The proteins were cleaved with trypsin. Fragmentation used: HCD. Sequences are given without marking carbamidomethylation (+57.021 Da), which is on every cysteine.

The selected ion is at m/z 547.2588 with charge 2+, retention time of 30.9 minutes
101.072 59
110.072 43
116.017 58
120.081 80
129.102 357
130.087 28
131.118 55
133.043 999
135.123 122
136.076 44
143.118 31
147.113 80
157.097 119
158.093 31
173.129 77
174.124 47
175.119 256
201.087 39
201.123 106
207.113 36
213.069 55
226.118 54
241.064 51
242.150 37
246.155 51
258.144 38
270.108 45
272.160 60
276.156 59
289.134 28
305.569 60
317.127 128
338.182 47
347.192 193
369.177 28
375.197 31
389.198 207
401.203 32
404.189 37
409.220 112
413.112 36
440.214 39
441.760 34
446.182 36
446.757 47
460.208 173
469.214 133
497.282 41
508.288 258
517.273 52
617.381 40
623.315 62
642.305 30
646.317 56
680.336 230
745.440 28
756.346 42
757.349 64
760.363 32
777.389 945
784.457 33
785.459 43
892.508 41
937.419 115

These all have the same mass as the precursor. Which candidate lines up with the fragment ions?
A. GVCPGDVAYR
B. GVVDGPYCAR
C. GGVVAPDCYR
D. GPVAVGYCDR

A, sequence GVCPGDVAYR. Number of matched b and y ions: 12 for A, 5 for B, 3 for C and 1 for D.

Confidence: 0.99
Fragment matches:
175.119	y1
338.182	y2
409.220	y3
508.288	y4
623.315	y5
680.336	y6
777.389	y7
389.198	y7 2+
937.419	y8
469.214	y8 2+
157.097	b2
317.127	b3
158.093	y1-NH3
760.363	y7-NH3
460.208	y8-H2O 2+
129.102	a2
289.134	a3
270.108	PGD internal
369.177	PGDV internal
440.214	PGDVA internal
133.043	Imm-C(cam)
136.076	Imm-Y